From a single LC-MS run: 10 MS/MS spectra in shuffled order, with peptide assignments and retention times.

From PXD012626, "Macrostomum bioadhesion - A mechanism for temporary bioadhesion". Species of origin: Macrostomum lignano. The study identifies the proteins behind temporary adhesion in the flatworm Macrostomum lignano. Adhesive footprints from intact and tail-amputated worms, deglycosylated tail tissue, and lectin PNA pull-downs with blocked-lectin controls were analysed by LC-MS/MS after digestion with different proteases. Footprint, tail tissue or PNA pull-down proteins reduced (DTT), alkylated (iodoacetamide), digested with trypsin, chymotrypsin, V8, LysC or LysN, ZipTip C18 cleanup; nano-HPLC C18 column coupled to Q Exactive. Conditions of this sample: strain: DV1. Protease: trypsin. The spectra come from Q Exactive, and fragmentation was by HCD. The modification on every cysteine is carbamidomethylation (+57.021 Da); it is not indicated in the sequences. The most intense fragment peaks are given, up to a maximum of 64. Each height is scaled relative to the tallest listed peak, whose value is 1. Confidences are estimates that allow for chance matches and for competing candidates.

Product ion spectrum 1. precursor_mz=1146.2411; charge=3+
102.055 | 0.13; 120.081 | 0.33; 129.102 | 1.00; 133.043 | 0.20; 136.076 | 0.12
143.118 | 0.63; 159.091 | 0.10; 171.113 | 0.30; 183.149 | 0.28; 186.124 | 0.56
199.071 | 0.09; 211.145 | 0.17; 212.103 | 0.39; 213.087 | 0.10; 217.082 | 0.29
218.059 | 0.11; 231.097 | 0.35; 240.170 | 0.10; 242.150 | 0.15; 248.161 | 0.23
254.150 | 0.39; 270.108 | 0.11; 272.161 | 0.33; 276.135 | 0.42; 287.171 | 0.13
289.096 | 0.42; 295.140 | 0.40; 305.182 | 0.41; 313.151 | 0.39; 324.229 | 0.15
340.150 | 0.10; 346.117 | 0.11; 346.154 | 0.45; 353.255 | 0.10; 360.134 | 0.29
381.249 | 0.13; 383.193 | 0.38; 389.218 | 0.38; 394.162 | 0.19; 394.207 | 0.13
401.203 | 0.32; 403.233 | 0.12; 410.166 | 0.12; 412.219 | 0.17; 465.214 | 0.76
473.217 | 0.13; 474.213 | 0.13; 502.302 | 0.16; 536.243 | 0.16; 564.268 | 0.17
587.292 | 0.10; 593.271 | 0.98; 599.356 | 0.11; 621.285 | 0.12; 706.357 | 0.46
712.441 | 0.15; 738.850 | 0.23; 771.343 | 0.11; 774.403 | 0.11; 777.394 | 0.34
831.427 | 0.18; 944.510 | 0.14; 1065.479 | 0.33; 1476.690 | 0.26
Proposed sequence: AVTEYGPIIFQLLASELDPNTVCQALGACGKT (0.99)
Assigned peaks:
mz,ion
102.055,y1-H2O
120.081,immonium F
133.043,immonium C(cam)
136.076,immonium Y
143.118,a2
171.113,b2
183.149,internal PI-CO
186.124,internal GK
199.071,internal SE-H2O
211.145,internal PI
212.103,internal PN
213.087,internal DP
217.082,internal SE
218.059,internal CG
231.097,internal TE
242.150,internal QL
248.161,y2
254.150,b3-H2O
272.161,b3
276.135,internal FQ
287.171,y3-H2O
289.096,internal CQ
295.140,internal PNT-H2O
305.182,y3
313.151,internal PNT
324.229,internal PII
346.117,internal GACG
346.154,internal CGK
360.134,internal CQA
381.249,internal GPII
383.193,b4-H2O
389.218,internal IFQ
394.162,internal TEY
401.203,b4
412.219,internal PNTV
465.214,y4
473.217,internal CQAL
502.302,internal IIFQ
564.268,b5
593.271,y6
599.356,internal PIIFQ
621.285,b6
706.357,y7
712.441,internal PIIFQL
738.850,y14^2+
777.394,y8
831.427,b8
944.510,b9
1065.479,y10
1476.690,y14
tR = 65.2 min

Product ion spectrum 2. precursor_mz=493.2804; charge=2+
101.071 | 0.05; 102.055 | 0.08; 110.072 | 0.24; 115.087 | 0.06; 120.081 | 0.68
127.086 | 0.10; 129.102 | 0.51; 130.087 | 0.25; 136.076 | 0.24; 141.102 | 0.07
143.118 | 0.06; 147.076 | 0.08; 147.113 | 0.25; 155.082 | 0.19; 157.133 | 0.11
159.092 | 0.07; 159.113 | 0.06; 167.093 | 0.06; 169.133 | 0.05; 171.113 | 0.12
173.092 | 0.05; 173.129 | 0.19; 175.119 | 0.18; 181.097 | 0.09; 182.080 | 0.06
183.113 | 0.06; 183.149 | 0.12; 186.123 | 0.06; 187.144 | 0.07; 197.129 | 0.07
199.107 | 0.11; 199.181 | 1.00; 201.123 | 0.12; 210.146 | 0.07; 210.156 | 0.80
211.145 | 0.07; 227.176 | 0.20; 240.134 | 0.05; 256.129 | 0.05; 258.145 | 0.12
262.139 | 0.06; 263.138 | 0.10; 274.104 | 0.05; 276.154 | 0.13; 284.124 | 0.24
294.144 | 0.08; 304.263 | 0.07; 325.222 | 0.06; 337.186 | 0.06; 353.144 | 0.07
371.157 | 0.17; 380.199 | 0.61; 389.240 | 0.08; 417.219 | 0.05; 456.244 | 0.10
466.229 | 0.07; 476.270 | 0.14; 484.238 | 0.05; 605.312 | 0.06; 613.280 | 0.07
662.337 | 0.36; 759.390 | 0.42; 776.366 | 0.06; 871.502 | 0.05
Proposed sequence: LLPGESLEK (0.99)
Assigned peaks:
mz,ion
102.055,immonium E
129.102,y1-H2O
130.087,y1-NH3
147.113,y1
199.181,a2
227.176,b2
258.145,y2-H2O
274.104,internal GES
276.154,y2
284.124,internal PGE
371.157,internal PGES
380.199,y7^2+
389.240,y3
476.270,y4
484.238,internal PGESL
605.312,y5
613.280,internal PGESLE
662.337,y6
759.390,y7
tR = 28.5 min

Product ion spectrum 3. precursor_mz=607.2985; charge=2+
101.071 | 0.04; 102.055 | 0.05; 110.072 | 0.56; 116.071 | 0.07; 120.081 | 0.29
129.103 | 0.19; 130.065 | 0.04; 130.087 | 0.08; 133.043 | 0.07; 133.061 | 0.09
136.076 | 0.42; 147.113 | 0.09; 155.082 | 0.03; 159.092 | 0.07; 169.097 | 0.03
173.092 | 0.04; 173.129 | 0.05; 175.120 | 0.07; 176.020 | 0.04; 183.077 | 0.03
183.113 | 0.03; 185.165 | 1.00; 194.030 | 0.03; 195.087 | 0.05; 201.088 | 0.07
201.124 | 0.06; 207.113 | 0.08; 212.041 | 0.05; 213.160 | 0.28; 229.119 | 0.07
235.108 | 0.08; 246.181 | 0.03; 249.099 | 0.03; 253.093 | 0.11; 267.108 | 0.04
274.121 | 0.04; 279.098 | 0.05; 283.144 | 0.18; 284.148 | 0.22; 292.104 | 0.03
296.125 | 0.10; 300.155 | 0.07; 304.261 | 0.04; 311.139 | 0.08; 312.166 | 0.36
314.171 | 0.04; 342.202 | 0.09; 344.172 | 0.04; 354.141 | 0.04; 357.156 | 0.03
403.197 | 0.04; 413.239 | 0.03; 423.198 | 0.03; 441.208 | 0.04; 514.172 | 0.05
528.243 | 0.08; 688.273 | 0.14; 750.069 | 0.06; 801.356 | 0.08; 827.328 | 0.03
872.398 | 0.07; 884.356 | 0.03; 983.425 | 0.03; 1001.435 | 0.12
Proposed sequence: LVEALCSEHGV (0.99)
Assigned peaks:
mz,ion
102.055,immonium E
110.072,immonium H
133.043,immonium C(cam)
173.092,internal EA-CO
183.077,internal EA-H2O
185.165,a2
195.087,internal HG
201.088,internal EA
201.124,internal VE-CO
213.160,b2
229.119,internal VE
249.099,internal EH-H2O
267.108,internal EH
274.121,internal LC
300.155,internal VEA
312.166,y3
314.171,internal EAL
342.202,b3
354.141,internal SEH
413.239,b4
423.198,y4-H2O
441.208,y4
514.172,internal CSEH
528.243,y5
688.273,y6
801.356,y7
872.398,y8
983.425,y9-H2O
1001.435,y9
tR = 30.7 min

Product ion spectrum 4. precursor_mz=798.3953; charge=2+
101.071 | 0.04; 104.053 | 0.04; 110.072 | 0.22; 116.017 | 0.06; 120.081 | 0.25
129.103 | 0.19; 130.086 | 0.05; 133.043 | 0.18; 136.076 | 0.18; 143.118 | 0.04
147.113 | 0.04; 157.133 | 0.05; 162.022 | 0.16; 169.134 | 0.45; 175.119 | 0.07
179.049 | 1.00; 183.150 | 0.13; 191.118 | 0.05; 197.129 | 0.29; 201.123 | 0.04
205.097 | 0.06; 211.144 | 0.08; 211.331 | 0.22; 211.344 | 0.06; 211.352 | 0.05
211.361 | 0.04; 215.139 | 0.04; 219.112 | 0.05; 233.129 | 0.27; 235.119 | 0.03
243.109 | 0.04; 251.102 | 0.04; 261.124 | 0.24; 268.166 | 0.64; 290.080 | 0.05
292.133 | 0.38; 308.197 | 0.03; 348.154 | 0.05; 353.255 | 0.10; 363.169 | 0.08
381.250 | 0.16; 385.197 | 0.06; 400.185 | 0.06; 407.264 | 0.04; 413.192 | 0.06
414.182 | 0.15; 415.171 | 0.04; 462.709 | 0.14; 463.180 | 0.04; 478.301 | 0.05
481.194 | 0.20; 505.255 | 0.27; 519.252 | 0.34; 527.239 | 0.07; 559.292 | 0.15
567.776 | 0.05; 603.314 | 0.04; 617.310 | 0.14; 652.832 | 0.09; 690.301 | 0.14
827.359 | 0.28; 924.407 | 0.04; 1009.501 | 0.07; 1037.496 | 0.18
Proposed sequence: FGAHNYHPLPVALC (0.99)
Assigned peaks:
mz,ion
110.072,immonium H
120.081,immonium F
133.043,immonium C(cam)
136.076,immonium Y
169.134,internal PV-CO
179.049,y1
183.150,internal PL-CO
197.129,internal PV
205.097,b2
211.144,internal PL
235.119,internal HP
268.166,internal PVA
292.133,y2
308.197,internal PLP
363.169,y3
381.250,internal LPVA
385.197,a4
407.264,internal PLPV
413.192,b4
414.182,b7^2+
415.171,internal HNY
462.709,b8^2+
478.301,internal PLPVA
519.252,b9^2+
527.239,b5
559.292,y5
567.776,b10^2+
617.310,b11^2+
652.832,b12^2+
690.301,b6
827.359,b7
924.407,b8
1009.501,a9
1037.496,b9
tR = 37.0 min

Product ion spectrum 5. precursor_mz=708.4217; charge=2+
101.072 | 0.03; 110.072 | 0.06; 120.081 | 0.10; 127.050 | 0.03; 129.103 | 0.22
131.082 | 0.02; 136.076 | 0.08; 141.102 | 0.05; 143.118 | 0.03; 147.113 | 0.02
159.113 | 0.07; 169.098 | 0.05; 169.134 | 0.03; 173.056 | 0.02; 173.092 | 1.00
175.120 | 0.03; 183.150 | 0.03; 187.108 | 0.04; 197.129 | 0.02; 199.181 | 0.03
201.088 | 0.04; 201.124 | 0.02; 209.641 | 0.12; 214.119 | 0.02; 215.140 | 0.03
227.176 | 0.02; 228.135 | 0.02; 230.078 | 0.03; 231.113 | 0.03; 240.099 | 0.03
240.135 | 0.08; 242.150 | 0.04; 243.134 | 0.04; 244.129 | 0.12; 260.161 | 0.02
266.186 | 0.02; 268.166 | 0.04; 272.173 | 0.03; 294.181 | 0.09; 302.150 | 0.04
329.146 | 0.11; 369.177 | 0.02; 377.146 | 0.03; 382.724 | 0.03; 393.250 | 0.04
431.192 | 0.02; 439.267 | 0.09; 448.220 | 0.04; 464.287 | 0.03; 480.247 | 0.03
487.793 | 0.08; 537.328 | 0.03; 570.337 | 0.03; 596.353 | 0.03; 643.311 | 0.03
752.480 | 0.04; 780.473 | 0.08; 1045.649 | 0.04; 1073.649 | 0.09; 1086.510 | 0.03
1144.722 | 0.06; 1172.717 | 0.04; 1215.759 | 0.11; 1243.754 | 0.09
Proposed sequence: SVVQRPLPPVVAPG (0.99)
Assigned peaks:
mz,ion
101.072,immonium Q
159.113,a2
169.098,b2-H2O
169.134,internal PV-CO
173.092,y2
187.108,b2
197.129,internal PV
228.135,internal VQ
244.129,y3
268.166,b3-H2O
294.181,internal PPV
393.250,internal PPVV
439.267,b8^2+
464.287,internal PPVVA
487.793,b9^2+
537.328,b10^2+
570.337,b5
752.480,a7
780.473,b7
1045.649,a10
1073.649,b10
1144.722,a11
1172.717,b11
1215.759,a12
1243.754,b12
tR = 34.0 min

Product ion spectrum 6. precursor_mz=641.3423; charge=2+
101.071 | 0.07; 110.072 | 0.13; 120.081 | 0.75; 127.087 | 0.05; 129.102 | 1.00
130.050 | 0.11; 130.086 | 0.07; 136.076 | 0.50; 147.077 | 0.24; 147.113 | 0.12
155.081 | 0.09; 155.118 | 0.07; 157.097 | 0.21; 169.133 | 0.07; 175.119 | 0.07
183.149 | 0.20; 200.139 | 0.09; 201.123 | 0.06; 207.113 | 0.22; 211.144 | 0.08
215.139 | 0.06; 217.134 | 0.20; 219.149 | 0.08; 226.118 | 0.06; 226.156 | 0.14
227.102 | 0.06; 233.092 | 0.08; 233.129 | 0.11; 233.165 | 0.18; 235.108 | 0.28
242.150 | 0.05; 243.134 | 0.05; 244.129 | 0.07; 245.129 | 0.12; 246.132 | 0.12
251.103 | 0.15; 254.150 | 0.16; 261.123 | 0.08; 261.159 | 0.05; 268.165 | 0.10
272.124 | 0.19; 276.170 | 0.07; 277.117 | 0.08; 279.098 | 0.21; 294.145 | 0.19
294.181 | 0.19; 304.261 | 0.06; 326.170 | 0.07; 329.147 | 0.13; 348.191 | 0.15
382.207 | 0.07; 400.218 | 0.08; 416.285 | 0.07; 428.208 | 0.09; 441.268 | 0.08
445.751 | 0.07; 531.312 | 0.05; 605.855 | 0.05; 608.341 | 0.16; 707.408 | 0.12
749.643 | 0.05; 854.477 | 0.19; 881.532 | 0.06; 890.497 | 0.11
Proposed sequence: GVDGVFVGSGIFK (0.99)
Assigned peaks:
mz,ion
120.081,immonium F
129.102,a2
130.086,y1-NH3
147.113,y1
157.097,b2
244.129,a3
272.124,b3
276.170,y2-H2O
294.181,y2
329.147,b4
608.341,y6
707.408,y7
854.477,y8
tR = 47.8 min

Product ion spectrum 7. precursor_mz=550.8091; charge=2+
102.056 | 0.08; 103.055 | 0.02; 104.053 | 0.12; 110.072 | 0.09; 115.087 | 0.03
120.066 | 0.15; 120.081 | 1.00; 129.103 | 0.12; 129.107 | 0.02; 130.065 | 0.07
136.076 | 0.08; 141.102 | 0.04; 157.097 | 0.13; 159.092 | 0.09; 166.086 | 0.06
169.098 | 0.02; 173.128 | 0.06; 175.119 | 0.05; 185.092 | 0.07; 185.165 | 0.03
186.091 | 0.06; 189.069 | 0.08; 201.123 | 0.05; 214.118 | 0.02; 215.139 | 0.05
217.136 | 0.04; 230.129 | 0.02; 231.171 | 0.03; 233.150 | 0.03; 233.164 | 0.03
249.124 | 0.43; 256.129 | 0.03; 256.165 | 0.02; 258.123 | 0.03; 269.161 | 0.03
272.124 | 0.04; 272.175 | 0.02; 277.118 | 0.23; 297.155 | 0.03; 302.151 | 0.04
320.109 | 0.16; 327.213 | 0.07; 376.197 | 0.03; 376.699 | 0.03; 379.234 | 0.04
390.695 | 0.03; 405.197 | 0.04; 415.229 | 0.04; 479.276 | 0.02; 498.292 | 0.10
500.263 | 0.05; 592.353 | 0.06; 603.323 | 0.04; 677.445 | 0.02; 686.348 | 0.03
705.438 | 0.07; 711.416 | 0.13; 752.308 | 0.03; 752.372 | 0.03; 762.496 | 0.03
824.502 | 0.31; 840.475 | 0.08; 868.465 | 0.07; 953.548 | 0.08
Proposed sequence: FELGRPPALT (0.99)
Assigned peaks:
mz,ion
102.056,y1-H2O
120.066,y1
120.081,immonium F
141.102,internal PA-CO
169.098,internal PA
215.139,y2-H2O
233.150,y2
249.124,a2
277.118,b2
327.213,internal LGR
379.234,internal PPAL
498.292,y5
603.323,b5
711.416,y7
824.502,y8
840.475,a8
868.465,b8
953.548,y9
tR = 39.5 min

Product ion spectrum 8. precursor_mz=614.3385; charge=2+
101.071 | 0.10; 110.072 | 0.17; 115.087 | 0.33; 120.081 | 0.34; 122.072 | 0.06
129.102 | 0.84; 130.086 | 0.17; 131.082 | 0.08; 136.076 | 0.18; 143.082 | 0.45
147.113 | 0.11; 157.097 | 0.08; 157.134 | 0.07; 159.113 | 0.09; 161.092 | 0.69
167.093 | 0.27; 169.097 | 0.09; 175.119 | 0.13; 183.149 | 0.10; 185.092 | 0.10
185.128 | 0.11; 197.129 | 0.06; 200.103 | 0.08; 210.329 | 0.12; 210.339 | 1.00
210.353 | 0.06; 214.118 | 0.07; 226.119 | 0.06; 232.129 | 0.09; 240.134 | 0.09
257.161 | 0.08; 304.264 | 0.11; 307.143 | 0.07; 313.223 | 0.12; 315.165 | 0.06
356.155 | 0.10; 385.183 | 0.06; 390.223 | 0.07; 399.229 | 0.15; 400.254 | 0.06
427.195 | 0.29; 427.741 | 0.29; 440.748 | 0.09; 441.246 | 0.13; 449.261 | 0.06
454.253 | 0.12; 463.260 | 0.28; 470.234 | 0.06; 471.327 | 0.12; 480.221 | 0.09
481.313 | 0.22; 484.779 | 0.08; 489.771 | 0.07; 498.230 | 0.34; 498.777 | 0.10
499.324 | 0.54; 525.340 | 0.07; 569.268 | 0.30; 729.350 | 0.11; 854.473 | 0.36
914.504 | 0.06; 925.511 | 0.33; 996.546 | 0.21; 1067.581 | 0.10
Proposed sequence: KLASVPSGGGAAAAA (0.99)
Assigned peaks:
mz,ion
143.082,y2-H2O
161.092,y2
200.103,internal GAA
214.118,y3-H2O
232.129,y3
313.223,b3
356.155,internal PSGGG
390.223,b9-H2O^2+
399.229,b9^2+
400.254,b4
427.195,internal PSGGGA
427.741,b10^2+
454.253,b11-H2O^2+
463.260,b11^2+
471.327,a5
481.313,b5-H2O
489.771,b12-H2O^2+
498.777,b12^2+
499.324,b5
729.350,y10
854.473,b10
925.511,b11
996.546,b12
1067.581,b13
tR = 23.5 min

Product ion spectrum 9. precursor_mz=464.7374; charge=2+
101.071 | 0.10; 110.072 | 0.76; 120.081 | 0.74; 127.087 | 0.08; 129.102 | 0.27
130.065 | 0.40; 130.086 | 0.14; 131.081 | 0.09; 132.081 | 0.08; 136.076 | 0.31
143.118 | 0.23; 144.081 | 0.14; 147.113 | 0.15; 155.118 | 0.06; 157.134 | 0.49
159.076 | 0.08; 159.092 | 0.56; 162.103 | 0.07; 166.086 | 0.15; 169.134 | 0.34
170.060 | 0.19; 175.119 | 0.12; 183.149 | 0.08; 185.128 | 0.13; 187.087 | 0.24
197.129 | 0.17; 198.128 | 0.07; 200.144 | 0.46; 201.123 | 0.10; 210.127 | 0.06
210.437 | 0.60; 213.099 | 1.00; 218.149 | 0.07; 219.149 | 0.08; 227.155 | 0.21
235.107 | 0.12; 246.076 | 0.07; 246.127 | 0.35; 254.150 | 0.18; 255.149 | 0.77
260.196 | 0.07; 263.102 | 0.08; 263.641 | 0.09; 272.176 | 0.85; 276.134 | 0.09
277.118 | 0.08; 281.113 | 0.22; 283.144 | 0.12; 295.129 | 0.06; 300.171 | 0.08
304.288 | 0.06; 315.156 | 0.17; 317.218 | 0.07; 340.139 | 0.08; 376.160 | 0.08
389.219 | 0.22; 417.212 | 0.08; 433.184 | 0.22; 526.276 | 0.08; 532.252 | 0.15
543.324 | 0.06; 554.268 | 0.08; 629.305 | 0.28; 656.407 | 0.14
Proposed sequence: WLPVGYHG (0.99)
Assigned peaks:
mz,ion
110.072,immonium H
136.076,immonium Y
159.092,immonium W
213.099,y2
254.150,internal PVG
272.176,a2
300.171,b2
315.156,y6^2+
376.160,y3
417.212,internal PVGY
433.184,y4
532.252,y5
629.305,y6
tR = 35.9 min

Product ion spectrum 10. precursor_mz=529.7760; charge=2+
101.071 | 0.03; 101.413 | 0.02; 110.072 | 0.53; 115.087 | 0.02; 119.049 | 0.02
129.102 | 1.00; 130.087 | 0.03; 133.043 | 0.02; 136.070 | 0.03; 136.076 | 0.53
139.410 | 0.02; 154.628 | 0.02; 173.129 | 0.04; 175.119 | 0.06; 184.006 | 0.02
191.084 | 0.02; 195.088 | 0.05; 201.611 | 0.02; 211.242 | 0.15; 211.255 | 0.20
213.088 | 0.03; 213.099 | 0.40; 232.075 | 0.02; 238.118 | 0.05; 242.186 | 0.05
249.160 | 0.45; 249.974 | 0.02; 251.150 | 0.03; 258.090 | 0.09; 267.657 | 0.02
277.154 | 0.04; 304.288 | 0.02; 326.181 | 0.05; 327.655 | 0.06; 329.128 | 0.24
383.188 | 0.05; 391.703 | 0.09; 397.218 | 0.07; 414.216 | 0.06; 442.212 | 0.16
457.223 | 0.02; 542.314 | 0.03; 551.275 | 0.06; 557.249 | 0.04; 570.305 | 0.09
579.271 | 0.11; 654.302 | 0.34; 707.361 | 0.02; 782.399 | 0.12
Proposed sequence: YIKPCALHG (0.99)
Assigned peaks:
mz,ion
110.072,immonium H
133.043,immonium C(cam)
136.076,immonium Y
195.088,y2-H2O
213.099,y2
232.075,internal CA
242.186,internal IK
249.160,a2
251.150,internal LH
258.090,internal PC
277.154,b2
326.181,y3
327.655,y6^2+
329.128,internal PCA
383.188,y7-NH3^2+
391.703,y7^2+
397.218,y4
442.212,internal PCAL
457.223,internal KPCA
557.249,y5
579.271,internal PCALH
654.302,y6
782.399,y7
tR = 22.8 min